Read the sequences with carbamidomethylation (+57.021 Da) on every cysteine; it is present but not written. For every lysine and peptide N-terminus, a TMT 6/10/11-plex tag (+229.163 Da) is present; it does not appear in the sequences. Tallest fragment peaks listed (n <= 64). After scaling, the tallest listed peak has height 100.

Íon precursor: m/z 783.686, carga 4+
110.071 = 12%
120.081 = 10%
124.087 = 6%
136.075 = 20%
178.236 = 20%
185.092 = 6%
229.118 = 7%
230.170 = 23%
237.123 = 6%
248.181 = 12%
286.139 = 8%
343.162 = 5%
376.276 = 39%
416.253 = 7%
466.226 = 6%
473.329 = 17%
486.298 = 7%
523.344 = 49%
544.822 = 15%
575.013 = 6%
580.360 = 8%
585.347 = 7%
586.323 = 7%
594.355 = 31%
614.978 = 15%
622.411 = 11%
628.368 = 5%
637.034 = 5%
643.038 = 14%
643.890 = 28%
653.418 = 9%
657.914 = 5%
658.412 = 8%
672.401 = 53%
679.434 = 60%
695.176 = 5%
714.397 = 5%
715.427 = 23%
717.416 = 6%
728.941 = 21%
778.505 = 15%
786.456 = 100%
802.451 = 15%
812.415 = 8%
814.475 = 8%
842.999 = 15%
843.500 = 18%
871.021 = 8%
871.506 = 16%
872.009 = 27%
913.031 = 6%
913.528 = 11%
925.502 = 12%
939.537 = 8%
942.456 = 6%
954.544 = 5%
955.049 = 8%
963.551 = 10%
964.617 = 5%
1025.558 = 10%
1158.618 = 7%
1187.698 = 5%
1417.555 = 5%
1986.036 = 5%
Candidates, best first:
1) KEDVGTVVGIDLGTTYSCVGVFK (99%)
Formula: C132[13C]12H234N29[15N]3O42S; Calculated monoisotopic mass: 3130.7193 Da; Explained intensity: 67%; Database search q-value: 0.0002; Neutral mass: 3130.715 Da; Residues whose order the peaks leave open: K1-D3, V4-T6, T14-Y16, S17-C18
Fragment matches: F immonium (120.08), Y immonium (136.08), int ID (229.12), whole tag (230.17), int GID (286.14), y1 (376.28), b3²⁺ (416.25), y2 (523.34), b6²⁺ (544.82), b7-H2O²⁺ (585.35), b7²⁺ (594.36), y3 (622.41), b8²⁺ (643.89), b9²⁺ (672.40), y4 (679.43), b10²⁺ (728.94), y5 (778.51), b11²⁺ (786.46), b3-NH3 (814.48), b12²⁺ (843.00), b12²⁺ M+1 (843.50), b13²⁺ (871.51), b13²⁺ M+1 (872.01), b14-H2O²⁺ (913.03), b14-H2O²⁺ M+1 (913.53), b15-H2O²⁺ (963.55), y7 (1025.56), b7 (1187.70)

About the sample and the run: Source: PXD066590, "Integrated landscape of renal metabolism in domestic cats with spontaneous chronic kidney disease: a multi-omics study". The material is from Felis catus. Conditions of this sample: material: kidney medulla. Cleavage enzyme: trypsin. Run on Orbitrap Fusion Lumos.